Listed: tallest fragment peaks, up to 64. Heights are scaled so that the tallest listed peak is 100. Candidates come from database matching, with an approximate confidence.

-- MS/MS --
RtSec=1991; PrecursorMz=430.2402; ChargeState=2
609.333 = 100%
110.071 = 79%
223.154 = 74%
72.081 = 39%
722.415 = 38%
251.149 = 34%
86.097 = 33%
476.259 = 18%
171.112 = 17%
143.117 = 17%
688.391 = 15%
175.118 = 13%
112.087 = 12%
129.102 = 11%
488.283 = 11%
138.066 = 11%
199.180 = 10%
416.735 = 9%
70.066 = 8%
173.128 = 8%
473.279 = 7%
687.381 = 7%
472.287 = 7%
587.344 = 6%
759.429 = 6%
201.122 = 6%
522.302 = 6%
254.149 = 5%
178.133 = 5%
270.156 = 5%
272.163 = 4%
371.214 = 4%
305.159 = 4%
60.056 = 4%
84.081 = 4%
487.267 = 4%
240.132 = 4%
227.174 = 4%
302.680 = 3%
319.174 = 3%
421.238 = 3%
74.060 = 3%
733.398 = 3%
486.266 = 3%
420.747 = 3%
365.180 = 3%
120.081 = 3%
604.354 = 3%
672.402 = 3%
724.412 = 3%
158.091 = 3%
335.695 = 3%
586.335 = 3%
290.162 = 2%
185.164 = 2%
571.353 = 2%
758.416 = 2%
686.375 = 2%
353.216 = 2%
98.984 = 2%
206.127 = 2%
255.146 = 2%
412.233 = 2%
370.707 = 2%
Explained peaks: 609.333 (y5), 110.071 (Imm-H), 223.154 (a2), 722.415 (y6), 251.149 (b2), 86.097 (Imm-L/I), 175.118 (y1), 112.087 (Imm-R-NH3), 173.128 (IS-CO internal), 201.122 (IS internal), 522.302 (y4), 305.159 (y2-NH3), 421.238 (precursor-H2O^2+), 120.081 (Imm-F), 158.091 (y1-NH3)
Leading candidate: HISSLFR
How sure: 0.90
Mods: none
Formula: C39H62N12O10
Mass error: -6.2 ppm
Bonds covered: 4 of 6
From protein: Glucose-6-phosphate 1-dehydrogenase (G6PD, P11413)
Location: 186-192
Residues the ladder does not order: S4-F6

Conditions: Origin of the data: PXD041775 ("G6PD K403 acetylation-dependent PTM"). Sample organism: Homo sapiens. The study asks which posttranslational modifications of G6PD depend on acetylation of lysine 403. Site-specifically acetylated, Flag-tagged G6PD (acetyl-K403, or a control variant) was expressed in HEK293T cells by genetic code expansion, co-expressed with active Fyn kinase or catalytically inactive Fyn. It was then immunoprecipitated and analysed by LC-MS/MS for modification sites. Recorded for this sample: strain: HEK293T; material: immunoprecipitated Flag-tagged G6PD (gel band); extract: anti-Flag immunoprecipitation, in-gel tryptic digest. Proteins were digested with trypsin. These are HCD spectra acquired on Q Exactive.